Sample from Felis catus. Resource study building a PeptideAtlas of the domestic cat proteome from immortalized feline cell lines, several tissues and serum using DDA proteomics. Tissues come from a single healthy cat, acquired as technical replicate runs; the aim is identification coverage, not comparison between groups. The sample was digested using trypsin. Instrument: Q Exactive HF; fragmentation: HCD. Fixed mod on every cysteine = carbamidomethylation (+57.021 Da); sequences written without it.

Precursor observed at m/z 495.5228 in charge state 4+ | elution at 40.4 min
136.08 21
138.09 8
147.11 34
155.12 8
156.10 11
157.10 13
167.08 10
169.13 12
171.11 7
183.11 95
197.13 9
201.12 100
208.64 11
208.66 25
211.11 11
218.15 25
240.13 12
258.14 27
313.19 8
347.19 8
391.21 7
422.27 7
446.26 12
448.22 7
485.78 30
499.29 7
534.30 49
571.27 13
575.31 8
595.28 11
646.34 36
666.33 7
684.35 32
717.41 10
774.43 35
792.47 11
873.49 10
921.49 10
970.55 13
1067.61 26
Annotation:
147.11,y1 +K
347.19,y3 +AE
446.26,y4 +V
575.31,y5 +E
646.34,y6 +A
774.43,y7 +K
873.49,y8 +V
970.55,y9 +P
485.78,y9^2+
1067.61,y10 +P
534.30,y10^2+
258.14,y2-18
211.11,b2-18
448.22,b8-17^2+
201.12,a2
169.13,VP-28 internal
171.11,VA internal
197.13,VP internal
313.19,PSK internal
422.27,PPVK internal
571.27,PSKEE internal
684.35,PSKEEL internal
Ranking:
1) EVPSKEELPPVKAEVAEK | 99%
Formula: C88H147N21O30 | Monoisotopic mass: 1978.0623 Da | Precursor error: -0.1 ppm | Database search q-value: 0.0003 | Organism: Felis catus | Observed mass: 1978.062 Da | Order taken from the database: E1-L8, A16-E17